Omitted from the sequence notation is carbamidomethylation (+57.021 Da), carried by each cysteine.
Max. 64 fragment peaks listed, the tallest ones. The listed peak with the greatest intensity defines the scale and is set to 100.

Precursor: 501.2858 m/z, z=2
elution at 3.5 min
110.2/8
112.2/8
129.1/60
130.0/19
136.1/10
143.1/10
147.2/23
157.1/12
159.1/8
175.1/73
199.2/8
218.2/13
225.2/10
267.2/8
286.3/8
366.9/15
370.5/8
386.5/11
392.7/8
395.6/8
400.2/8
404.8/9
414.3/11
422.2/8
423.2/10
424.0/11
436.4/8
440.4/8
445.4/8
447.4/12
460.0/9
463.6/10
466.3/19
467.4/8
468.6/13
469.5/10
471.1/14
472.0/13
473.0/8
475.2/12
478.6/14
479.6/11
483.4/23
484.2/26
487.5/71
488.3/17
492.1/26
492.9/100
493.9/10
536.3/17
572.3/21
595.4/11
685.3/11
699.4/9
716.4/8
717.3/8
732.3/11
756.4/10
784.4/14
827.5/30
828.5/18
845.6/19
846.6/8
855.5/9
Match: RLHEYKR [0.50]; else RIHEYKR [0.50]
Measured neutral mass: 1000.557 Da
Peak annotations, taking the likeliest candidate: 110.2 [imm(H)], 129.1 [a1], 136.1 [imm(Y)], 157.1 [y1-H2O], 175.1 [y1], 366.9 [y5++], 466.3 [y3], 467.4 [y3 13C], 536.3 [b4], 595.4 [y4], 699.4 [b5], 732.3 [y5], 827.5 [b6], 845.6 [y6], 846.6 [y6 13C]

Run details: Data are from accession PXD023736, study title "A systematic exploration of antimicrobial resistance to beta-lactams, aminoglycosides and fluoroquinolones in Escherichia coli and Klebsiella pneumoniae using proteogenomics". The sample was sourced from Escherichia coli. Clinical Escherichia coli and Klebsiella pneumoniae isolates were profiled by whole genome sequencing, broth microdilution susceptibility testing and shotgun proteomics to see which antimicrobial resistance proteins can be detected by LC-MS/MS and explain resistance to beta-lactams, aminoglycosides and fluoroquinolones. Protein abundances, including porins, were compared between resistant and susceptible isolates. Overnight Mueller-Hinton II broth cultures pelleted; lysis in deoxycholate buffer with heat and sonication, reduction, alkylation, acetone precipitation, trypsin digestion; nano-LC C18 90-min gradient, Orbitrap Fusion Lumos DDA, HCD with ion trap MS/MS. Sample conditions: material: cell pellet; medium: Mueller-Hinton II broth; time: overnight culture. The protease used was trypsin. Mass spectrometer: Orbitrap Fusion Lumos. Fragmentation method: HCD. MS2 resolution: low (0.5 m/z tolerance).